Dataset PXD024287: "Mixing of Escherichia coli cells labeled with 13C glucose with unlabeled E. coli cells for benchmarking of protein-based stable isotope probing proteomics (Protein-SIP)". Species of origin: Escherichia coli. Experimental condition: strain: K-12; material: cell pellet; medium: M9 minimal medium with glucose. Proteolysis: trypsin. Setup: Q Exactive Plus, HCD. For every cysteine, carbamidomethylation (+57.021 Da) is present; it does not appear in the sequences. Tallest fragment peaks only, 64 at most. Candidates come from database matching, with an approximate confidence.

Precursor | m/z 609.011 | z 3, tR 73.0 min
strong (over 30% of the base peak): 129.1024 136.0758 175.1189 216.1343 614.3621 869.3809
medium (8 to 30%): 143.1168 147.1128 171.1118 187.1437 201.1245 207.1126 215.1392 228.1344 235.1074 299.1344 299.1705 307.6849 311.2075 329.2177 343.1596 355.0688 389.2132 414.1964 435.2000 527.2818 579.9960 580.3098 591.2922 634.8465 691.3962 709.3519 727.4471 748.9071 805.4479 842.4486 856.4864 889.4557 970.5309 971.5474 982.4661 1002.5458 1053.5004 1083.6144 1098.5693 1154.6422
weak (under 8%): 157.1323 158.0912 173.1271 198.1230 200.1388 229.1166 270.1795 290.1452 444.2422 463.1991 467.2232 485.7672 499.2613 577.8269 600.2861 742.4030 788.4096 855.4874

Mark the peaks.
ion	m/z
y1	175.1189
y2	290.1452
y3	389.2132
y5	614.3621
y5++	307.6849
y6	727.4471
y7	856.4864
y8	970.5309
y8++	485.7672
y9	1083.6144
y10	1154.6422
y10++	577.8269
y11++	634.8465
y12++	691.3962
y13++	748.9071
y14++	805.4479
y15+++	579.9960
b2	216.1343
b3	329.2177
b4	444.2422
b7	742.4030
b8	855.4874
b10	1098.5693
y1-NH3	158.0912
y5-NH3++	299.1705
b2-H2O	198.1230
b3-H2O	311.2075
internal-LN-CO	200.1388
internal-LD-CO	201.1245
internal-LN	228.1344
internal-LD	229.1166
internal-DLN	343.1596
internal-DLNA	414.1964

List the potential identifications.
SKLDLNALNELPKVDR
Estimated confidence: very high, 99%
Could also be: none close